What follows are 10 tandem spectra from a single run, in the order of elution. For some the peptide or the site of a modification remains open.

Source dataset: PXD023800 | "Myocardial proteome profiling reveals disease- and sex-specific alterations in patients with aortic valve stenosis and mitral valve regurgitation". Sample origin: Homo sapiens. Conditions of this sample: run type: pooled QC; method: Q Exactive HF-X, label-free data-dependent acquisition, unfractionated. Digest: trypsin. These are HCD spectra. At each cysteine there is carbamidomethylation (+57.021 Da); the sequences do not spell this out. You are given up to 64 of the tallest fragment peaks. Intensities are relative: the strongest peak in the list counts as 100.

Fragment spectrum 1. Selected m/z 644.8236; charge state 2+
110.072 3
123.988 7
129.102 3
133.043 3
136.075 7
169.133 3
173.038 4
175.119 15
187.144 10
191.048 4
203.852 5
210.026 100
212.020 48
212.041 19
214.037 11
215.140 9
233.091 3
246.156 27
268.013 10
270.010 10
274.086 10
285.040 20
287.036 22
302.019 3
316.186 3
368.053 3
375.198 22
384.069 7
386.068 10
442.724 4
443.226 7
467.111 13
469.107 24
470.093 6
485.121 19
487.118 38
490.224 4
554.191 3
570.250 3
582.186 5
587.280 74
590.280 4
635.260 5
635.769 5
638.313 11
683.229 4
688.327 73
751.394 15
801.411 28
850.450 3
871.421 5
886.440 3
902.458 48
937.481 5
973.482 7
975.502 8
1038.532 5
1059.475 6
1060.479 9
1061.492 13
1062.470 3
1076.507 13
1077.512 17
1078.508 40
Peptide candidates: {"YSTSVITSSSTR": 0.75, "something unlisted": 0.25}
Observed mass: 1287.633 Da
Assigned peaks: 175.119 -> y_1, 751.394 -> y_7, 638.313 -> y_6, 136.075 -> imm(Y), 937.481 -> y_9, 1038.532 -> y_10, 233.091 -> b_2-H2O, 850.450 -> y_8

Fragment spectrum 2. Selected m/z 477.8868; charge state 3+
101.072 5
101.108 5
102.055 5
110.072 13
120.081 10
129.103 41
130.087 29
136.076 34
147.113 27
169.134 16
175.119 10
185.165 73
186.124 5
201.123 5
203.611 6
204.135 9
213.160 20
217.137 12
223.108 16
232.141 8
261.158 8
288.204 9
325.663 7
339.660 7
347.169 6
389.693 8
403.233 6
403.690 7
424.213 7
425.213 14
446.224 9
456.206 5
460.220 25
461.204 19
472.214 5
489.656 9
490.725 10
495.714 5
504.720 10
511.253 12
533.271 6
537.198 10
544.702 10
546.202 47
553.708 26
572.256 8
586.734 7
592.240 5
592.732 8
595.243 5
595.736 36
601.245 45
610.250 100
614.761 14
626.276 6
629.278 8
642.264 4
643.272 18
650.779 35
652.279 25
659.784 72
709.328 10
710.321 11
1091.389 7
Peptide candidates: {"IVLGQEQDSYGGK + a calcium ion in place of two protons (+37.947 Da) (site open)": 0.90}
Observed mass: 1430.639 Da
Assigned peaks: 610.250 -> y_11(2+), 185.165 -> a_2, 659.784 -> y_12(2+), 601.245 -> y_11-H2O(2+), 129.103 -> y_1-H2O, 650.779 -> y_12-H2O(2+), 136.076 -> imm(Y), 130.087 -> y_1-NH3, 147.113 -> y_1, 553.708 -> y_10(2+), 213.160 -> b_2, 511.253 -> y_5, 544.702 -> y_10-H2O(2+), 204.135 -> y_2, 261.158 -> y_3, 626.276 -> y_6, 472.214 -> p-NH3(3+), 101.072 -> imm(Q), 101.108 -> imm(K), 186.124 -> y_2-H2O

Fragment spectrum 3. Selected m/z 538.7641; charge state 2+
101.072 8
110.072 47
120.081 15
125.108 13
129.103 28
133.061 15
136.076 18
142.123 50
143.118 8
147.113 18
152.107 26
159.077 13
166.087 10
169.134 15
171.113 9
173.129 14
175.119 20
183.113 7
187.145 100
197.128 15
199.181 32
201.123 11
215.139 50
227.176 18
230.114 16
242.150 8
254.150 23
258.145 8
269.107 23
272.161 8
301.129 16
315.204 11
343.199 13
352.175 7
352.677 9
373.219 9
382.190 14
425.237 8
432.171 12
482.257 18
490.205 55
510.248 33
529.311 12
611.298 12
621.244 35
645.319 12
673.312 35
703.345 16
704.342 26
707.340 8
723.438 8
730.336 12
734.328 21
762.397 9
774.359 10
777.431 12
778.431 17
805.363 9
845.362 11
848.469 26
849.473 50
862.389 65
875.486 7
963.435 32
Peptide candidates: {"LTGAIMHYGN": 0.99}
Mods: none
Molecular formula: C47H73N13O14S
Monoisotopic mass: 1075.5121 Da
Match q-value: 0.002
Observed mass: 1075.514 Da
Assigned peaks: 187.145 -> a_2, 862.389 -> y_8, 490.205 -> y_4, 215.139 -> b_2, 110.072 -> imm(H), 621.244 -> y_5, 963.435 -> y_9, 254.150 -> b_3-H2O, 734.328 -> y_6, 136.076 -> imm(Y), 230.114 -> int. TGA, 197.128 -> b_2-H2O, 133.061 -> y_1, 382.190 -> int. IMH, 343.199 -> b_4, 432.171 -> int. MHY, 315.204 -> a_4, 845.362 -> y_8-NH3, 805.363 -> y_7, 242.150 -> int. GAI, 272.161 -> b_3

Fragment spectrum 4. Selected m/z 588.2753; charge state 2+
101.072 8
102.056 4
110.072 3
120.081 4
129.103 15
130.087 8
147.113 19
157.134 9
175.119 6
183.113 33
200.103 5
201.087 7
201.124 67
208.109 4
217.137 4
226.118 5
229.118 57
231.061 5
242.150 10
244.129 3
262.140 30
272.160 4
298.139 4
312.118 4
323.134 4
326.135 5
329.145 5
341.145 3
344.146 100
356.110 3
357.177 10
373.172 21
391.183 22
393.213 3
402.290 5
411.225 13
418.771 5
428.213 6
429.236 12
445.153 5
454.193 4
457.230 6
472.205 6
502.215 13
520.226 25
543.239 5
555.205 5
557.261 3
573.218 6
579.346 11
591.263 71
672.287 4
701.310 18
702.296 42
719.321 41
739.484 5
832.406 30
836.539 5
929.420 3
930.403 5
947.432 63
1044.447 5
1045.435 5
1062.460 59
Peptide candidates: {"LDDLQAEEDK": 0.99}
Mods: none
Molecular formula: C48H78N12O22
Monoisotopic mass: 1174.5354 Da
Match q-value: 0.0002
Observed mass: 1174.536 Da
Assigned peaks: 344.146 -> b_3, 591.263 -> y_5, 201.124 -> a_2, 947.432 -> y_8, 1062.460 -> y_9, 229.118 -> b_2, 702.296 -> y_6-NH3, 719.321 -> y_6, 832.406 -> y_7, 262.140 -> y_2, 520.226 -> y_4, 391.183 -> y_3, 373.172 -> y_3-H2O, 147.113 -> y_1, 701.310 -> y_6-H2O, 129.103 -> y_1-H2O, 502.215 -> y_4-H2O, 429.236 -> a_4, 357.177 -> int. DLQ, 242.150 -> int. LQ, 130.087 -> y_1-NH3, 101.072 -> imm(Q), 201.087 -> int. AE, 472.205 -> int. DDLQ, 428.213 -> int. DLQA, 457.230 -> b_4, 930.403 -> y_8-NH3, 326.135 -> b_3-H2O, 200.103 -> int. QA, 1045.435 -> y_9-NH3, 1044.447 -> y_9-H2O, 231.061 -> int. DD, 329.145 -> int. QAE, 102.056 -> imm(E), 929.420 -> y_8-H2O, 244.129 -> y_2-H2O

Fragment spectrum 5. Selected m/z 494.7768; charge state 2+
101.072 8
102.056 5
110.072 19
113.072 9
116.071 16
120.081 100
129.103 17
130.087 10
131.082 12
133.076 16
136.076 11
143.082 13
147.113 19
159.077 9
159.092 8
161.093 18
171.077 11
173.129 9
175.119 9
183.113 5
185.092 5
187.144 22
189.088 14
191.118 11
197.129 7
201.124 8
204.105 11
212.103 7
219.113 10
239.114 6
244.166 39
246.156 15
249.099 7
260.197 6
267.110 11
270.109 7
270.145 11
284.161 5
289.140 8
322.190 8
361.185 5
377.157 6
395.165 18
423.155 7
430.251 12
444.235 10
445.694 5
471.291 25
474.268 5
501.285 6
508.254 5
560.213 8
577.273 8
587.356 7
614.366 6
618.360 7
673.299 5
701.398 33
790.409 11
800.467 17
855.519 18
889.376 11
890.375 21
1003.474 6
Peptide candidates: {"STVSLAWPK": 0.99}
Mods: none
Molecular formula: C46H73N11O13
Monoisotopic mass: 987.5389 Da
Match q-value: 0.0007
Observed mass: 987.539 Da
Assigned peaks: 244.166 -> y_2, 701.398 -> y_6, 147.113 -> y_1, 161.093 -> a_2, 129.103 -> y_1-H2O, 800.467 -> y_7, 189.088 -> b_2, 171.077 -> b_2-H2O, 270.145 -> b_3-H2O, 130.087 -> y_1-NH3, 159.092 -> imm(W), 614.366 -> y_5, 501.285 -> y_4

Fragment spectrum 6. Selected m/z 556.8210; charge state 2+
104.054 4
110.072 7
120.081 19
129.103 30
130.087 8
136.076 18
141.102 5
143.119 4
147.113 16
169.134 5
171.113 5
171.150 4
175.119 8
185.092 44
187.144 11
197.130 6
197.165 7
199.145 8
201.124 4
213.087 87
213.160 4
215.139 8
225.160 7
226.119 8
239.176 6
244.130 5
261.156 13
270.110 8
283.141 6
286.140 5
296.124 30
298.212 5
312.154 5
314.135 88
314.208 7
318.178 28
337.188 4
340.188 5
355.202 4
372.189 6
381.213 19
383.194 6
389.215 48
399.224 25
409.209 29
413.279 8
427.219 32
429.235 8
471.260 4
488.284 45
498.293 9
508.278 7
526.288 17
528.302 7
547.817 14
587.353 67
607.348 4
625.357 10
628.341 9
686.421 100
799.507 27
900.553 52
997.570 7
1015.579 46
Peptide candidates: {"PDTIVVVAGNK": 0.99}
Mods: none
Molecular formula: C49H85N13O16
Monoisotopic mass: 1111.6237 Da
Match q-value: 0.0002
Observed mass: 1111.627 Da
Assigned peaks: 686.421 -> y_7, 314.135 -> b_3, 213.087 -> b_2, 587.353 -> y_6, 900.553 -> y_9, 389.215 -> y_4, 1015.579 -> y_10, 488.284 -> y_5, 185.092 -> a_2, 427.219 -> b_4, 296.124 -> b_3-H2O, 129.103 -> y_1-H2O, 409.209 -> b_4-H2O, 318.178 -> y_3, 799.507 -> y_8, 399.224 -> a_4, 526.288 -> b_5, 147.113 -> y_1, 547.817 -> p-H2O(2+), 261.156 -> y_2, 187.144 -> int. TI-CO, 625.357 -> b_6, 498.293 -> a_5, 215.139 -> int. TI, 429.235 -> int. DTIV, 199.145 -> int. VV, 413.279 -> int. TIVV, 130.087 -> y_1-NH3, 997.570 -> y_10-H2O, 508.278 -> b_5-H2O, 314.208 -> int. TIV, 197.130 -> int. TI-H2O, 372.189 -> y_4-NH3, 298.212 -> int. VVV, 244.130 -> y_2-NH3, 286.140 -> a_3, 171.113 -> int. VA, 607.348 -> b_6-H2O, 171.150 -> int. VV-CO, 471.260 -> y_5-NH3, 213.160 -> int. IV, 143.119 -> int. VA-CO

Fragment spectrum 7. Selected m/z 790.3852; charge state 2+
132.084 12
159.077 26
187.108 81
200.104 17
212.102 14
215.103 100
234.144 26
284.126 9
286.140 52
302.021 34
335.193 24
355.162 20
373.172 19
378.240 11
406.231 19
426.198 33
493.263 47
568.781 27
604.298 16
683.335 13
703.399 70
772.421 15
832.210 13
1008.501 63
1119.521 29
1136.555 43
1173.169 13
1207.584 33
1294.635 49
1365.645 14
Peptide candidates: {"DVASAQW(+31.99)SPLSATSK": 0.90}
Mods: dioxidation on W7
Molecular formula: C67H106N18O26
Monoisotopic mass: 1578.7526 Da
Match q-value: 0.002
Observed mass: 1578.756 Da
Assigned peaks: 215.103 -> b_2, 187.108 -> a_2, 703.399 -> y_7, 1008.501 -> y_9, 286.140 -> b_3, 1294.635 -> y_12, 493.263 -> y_5, 1136.555 -> y_10, 426.198 -> b_5-H2O, 1207.584 -> y_11, 1119.521 -> y_10-NH3, 568.781 -> y_10(2+), 234.144 -> y_2, 159.077 -> int. AS, 335.193 -> y_3, 355.162 -> b_4-H2O, 406.231 -> y_4, 373.172 -> b_4, 200.104 -> int. AQ, 604.298 -> y_11(2+), 772.421 -> y_8-H2O, 1365.645 -> y_13, 683.335 -> y_13(2+)

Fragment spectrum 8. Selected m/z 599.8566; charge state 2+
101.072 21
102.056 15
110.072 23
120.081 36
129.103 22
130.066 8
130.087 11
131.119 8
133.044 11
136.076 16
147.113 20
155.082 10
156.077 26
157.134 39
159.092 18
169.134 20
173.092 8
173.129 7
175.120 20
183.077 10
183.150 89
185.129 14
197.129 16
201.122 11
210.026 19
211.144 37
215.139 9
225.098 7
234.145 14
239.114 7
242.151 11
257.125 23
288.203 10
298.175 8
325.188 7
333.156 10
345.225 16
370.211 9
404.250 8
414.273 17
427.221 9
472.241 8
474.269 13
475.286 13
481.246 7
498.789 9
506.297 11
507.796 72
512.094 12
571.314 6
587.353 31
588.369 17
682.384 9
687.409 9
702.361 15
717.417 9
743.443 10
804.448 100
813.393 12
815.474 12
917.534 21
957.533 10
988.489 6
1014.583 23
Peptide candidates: {"ALPISEIAAVSK": 0.99}
Mods: none
Molecular formula: C54H95N13O17
Monoisotopic mass: 1197.6969 Da
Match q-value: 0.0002
Observed mass: 1197.699 Da
Assigned peaks: 804.448 -> y_8, 507.796 -> y_10(2+), 157.134 -> a_2, 1014.583 -> y_10, 129.103 -> y_1-H2O, 917.534 -> y_9, 147.113 -> y_1, 588.369 -> y_6, 102.056 -> imm(E), 234.145 -> y_2, 185.129 -> b_2, 475.286 -> y_5, 242.151 -> int. AAV, 130.087 -> y_1-NH3, 717.417 -> y_7, 498.789 -> y_10-H2O(2+), 427.221 -> int. PISE, 404.250 -> y_4, 298.175 -> int. PIS

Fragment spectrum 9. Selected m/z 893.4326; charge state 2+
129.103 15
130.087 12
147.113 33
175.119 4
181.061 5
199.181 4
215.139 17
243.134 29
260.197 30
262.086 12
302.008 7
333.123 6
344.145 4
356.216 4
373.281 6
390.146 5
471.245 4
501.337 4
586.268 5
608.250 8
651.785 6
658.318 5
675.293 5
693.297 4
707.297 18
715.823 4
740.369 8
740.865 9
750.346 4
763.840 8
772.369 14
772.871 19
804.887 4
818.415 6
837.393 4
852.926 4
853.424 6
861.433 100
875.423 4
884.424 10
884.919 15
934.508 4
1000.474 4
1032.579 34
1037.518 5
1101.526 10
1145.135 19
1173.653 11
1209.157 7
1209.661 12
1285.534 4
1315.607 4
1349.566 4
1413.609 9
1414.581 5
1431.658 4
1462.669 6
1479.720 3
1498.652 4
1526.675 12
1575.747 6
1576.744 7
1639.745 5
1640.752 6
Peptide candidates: {"LELDDVTSNM(+15.99)EQIIK and a sodium ion in place of a proton (+21.982 Da), position not fixed by the fragments": 0.90}
Observed mass: 1784.851 Da
Assigned peaks: 861.433 -> p-CH4SO(2+), 147.113 -> y_1, 260.197 -> y_2, 243.134 -> b_2, 772.871 -> y_13(2+)+i, 215.139 -> a_2, 129.103 -> y_1-H2O, 884.919 -> p-NH3(2+), 772.369 -> y_13(2+), 130.087 -> y_1-NH3, 1526.675 -> b_13, 884.424 -> p-H2O(2+), 1101.526 -> y_9, 740.865 -> y_13-CH4SO(2+)+i, 1413.609 -> b_12, 740.369 -> y_13-CH4SO(2+), 763.840 -> y_13-NH3(2+), 1576.744 -> b_14-CH4SO+i, 1640.752 -> b_14+i, 1575.747 -> b_14-CH4SO, 1462.669 -> b_13-CH4SO, 373.281 -> y_3, 1639.745 -> b_14, 1037.518 -> y_9-CH4SO, 586.268 -> b_5, 658.318 -> y_11(2+), 1000.474 -> y_8, 501.337 -> y_4, 356.216 -> b_3, 1285.534 -> b_11, 715.823 -> y_12(2+), 1315.607 -> y_11, 471.245 -> b_4, 344.145 -> int. LDD

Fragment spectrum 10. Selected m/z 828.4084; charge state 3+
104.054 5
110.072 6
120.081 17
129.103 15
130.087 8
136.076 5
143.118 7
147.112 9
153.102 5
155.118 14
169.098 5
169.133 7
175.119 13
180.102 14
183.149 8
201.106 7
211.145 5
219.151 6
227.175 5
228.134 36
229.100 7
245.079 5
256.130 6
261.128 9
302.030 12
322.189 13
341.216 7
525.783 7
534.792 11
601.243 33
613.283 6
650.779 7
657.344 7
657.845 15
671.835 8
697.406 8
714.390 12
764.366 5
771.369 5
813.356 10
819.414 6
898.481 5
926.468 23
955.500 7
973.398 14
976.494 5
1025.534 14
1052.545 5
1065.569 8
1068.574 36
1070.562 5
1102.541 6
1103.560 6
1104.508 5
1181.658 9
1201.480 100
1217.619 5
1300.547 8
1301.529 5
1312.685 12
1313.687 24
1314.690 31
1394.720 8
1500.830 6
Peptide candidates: {"EEIKPVMALGIVPMCSYQMER isolated at M+2": 0.90}
Mods: only the fixed ones
Molecular formula: C107H177N27O32S4
Monoisotopic mass: 2480.1936 Da
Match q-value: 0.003
Observed mass: 2482.203 Da (M+2 peak)
Assigned peaks: 1201.480 -> y_9, 1068.574 -> b_10, 601.243 -> y_9(2+), 175.119 -> y_1, 534.792 -> b_10(2+), 813.356 -> y_6, 1181.658 -> b_11, 1300.547 -> y_10, 525.783 -> b_10-H2O(2+), 650.779 -> y_10(2+), 104.054 -> imm(M), 136.076 -> imm(Y)